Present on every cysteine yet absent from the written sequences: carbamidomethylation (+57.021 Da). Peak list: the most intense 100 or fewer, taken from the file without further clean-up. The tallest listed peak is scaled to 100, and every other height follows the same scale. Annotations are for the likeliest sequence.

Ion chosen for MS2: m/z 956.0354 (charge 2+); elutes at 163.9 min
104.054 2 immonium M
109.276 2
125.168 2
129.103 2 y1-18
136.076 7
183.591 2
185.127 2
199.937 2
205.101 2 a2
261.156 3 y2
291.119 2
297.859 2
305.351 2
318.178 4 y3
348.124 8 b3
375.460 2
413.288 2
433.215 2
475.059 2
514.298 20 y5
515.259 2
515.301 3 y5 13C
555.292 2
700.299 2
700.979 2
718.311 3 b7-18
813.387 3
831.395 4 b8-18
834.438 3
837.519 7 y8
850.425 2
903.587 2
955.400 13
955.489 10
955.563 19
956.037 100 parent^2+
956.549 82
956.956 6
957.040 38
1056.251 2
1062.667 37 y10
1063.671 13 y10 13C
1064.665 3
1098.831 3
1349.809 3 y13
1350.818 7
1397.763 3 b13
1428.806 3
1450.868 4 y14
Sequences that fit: {"MTDLTSSIPKPLLPVGNK": 0.90}
Modified residues: none; Calculated monoisotopic mass: 1910.0547 Da; Mass error: +0.8 ppm; Backbone bonds with an ion: 8 of 17; Taxon: Homo sapiens

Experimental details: Organism(s): Homo sapiens. Sample conditions: material: cells; strain: 143B.TK- and its rho0 derivative (mixed); method: SILAC labelling, Q Exactive; silac mix: rho0 cells versus parental 143B.TK- cells. The protein sample was treated with trypsin for digestion. The spectra were recorded with HCD fragmentation.